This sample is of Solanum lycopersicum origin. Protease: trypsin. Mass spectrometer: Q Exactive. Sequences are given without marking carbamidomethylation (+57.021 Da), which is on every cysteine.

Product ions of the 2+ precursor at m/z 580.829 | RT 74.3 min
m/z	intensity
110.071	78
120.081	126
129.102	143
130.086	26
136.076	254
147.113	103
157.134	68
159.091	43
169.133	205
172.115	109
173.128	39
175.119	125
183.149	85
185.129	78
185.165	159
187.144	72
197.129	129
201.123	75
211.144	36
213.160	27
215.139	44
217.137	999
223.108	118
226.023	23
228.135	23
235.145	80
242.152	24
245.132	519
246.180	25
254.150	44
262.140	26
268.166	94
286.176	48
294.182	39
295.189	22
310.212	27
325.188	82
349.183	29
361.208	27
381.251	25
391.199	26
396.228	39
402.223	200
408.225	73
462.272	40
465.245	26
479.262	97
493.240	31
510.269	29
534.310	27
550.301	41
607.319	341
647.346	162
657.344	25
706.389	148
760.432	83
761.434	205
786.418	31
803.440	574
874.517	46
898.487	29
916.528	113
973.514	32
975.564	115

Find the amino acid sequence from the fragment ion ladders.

The precursor at m/z 580.829 with charge 2+ has a neutral mass of 1159.643 Da.

The y ladder begins at 19.018 (water plus a proton) and is read from the C-terminus:
y1 147.113: +128.095 = K
y2 294.182: +147.069 = F
y3 408.225: +114.043 = N
y4 479.262: +71.037 = A
y5 550.301: +71.039 = A
y6 607.319: +57.018 = G
y7 706.389: +99.070 = V
y8 803.440: +97.051 = P
y9 916.528: +113.088 = L/I
Between the last y ion and the whole peptide (MH+): 244.12 = a gap, perhaps F + P, or L/I + M

The steps fix [gap 244.12]LPVGAANFK, where a mass stands for residues that they leave open. Mass does not tell L from I, so L stands for either.

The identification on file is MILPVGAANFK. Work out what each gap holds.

244.12 = MI (calculated 244.125)
The whole peptide comes to 1159.642 Da, against 1159.643 measured.

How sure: 99%
Ion assignments: 120.08 (F immonium), 129.10 (y1-H2O+), 130.09 (y1-NH3+), 147.11 (y1+), 169.13 (internal PV-CO), 183.15 (internal LP-CO), 197.13 (internal PV), 211.14 (internal LP), 217.14 (a2+), 228.14 (internal VGA), 245.13 (b2+), 254.15 (internal PVG), 294.18 (y2+), 310.21 (internal LPV), 325.19 (internal PVGA), 391.20 (y3-NH3+), 396.23 (internal PVGAA), 402.22 (y8++), 408.23 (y3+), 479.26 (y4+), 510.27 (internal PVGAAN), 550.30 (y5+), 607.32 (y6+), 706.39 (y7+), 786.42 (y8-NH3+), 803.44 (y8+), 916.53 (y9+)